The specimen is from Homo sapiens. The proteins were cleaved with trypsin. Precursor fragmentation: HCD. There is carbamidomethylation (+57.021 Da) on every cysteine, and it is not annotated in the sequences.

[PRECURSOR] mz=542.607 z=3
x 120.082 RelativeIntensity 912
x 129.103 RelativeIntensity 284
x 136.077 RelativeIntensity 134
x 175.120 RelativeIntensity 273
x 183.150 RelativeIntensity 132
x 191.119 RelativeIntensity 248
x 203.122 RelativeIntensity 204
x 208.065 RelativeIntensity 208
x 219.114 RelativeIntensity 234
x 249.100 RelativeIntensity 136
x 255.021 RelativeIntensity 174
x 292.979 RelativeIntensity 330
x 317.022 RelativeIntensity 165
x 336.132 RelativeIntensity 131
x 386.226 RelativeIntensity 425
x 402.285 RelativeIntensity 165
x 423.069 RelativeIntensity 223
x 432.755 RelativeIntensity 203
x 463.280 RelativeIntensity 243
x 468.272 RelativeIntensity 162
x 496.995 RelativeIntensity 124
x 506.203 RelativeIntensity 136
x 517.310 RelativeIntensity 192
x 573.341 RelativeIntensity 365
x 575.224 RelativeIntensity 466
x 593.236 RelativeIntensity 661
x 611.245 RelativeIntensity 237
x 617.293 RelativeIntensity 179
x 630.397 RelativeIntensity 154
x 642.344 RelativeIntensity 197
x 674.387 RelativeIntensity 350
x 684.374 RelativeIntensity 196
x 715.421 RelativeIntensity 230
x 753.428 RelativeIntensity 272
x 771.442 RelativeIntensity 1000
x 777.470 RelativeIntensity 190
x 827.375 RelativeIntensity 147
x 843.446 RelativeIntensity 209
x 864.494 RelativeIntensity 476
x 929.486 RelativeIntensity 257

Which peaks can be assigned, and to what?
120.082 immonium F
175.120 y1
249.100 b2
336.132 b3
386.226 y7^2
506.203 b5-18
573.341 y5
593.236 b6-18
611.245 b6
674.387 y6
753.428 y7-18
771.442 y7

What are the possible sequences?
(pyro)-QHSSTSPFPTSTPLR, firm, 99%

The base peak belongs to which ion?
m/z 771.442 is due to y7, that is, the last 7 residues (PTSTPLR), charge 1+.

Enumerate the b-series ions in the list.
b2, b3 and b6.